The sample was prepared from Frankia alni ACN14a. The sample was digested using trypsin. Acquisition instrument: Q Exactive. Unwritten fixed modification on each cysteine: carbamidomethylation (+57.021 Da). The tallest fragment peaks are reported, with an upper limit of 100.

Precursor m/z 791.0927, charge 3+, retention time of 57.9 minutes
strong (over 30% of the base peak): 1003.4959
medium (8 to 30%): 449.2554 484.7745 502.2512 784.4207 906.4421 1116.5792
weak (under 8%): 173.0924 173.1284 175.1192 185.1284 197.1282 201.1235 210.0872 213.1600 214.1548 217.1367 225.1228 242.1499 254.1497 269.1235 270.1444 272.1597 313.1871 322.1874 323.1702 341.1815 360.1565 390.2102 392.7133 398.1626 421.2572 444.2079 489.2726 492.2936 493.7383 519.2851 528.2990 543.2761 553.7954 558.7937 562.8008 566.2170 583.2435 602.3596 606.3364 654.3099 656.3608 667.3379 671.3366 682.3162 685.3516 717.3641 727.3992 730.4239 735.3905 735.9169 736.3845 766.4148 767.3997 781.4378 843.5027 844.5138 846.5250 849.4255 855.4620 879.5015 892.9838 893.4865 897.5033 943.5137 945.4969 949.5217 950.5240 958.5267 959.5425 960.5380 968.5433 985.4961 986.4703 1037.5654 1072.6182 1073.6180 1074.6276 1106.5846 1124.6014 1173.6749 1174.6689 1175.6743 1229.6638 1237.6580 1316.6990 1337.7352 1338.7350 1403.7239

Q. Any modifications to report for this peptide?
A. None to report.

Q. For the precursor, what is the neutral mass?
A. The neutral mass is 2370.256 Da, from (m/z − 1.00728) × 3.

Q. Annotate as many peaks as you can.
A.
175.1192 y1 +R
322.1874 y2 +F
421.2572 y3 +V
492.2936 y4 +A
606.3364 y5 +N
849.4255 y7 +NE
906.4421 y8 +G
1003.4959 y9 +P
502.2512 y9(2+)
1116.5792 y10 +I
558.7937 y10(2+)
1229.6638 y11 +L
1316.6990 y12 +S
1403.7239 y13 +S
242.1499 b2 +IQ
313.1871 b3 +A
685.3516 b7
784.4207 b8 +V
897.5033 b9 +L
968.5433 b10 +A
717.3641 y6-H2O
986.4703 y9-NH3
493.7383 y9-NH3(2+)
225.1228 b2-NH3
667.3379 b7-H2O
766.4148 b8-H2O
767.3997 b8-NH3
879.5015 b9-H2O
950.5240 b10-H2O
1037.5654 b11-H2O
1124.6014 b12-H2O
214.1548 a2
173.1284 TV-CO internal
185.1284 LA internal
201.1235 TV internal
213.1600 VL internal
254.1497 LAS-H2O internal
269.1235 PGN internal
272.1597 LAS internal
583.2435 PGNENA internal

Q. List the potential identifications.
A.
1. IQAGDTVVLASSLIPGNENAVFR	0.99

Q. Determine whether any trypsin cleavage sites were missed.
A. It has none.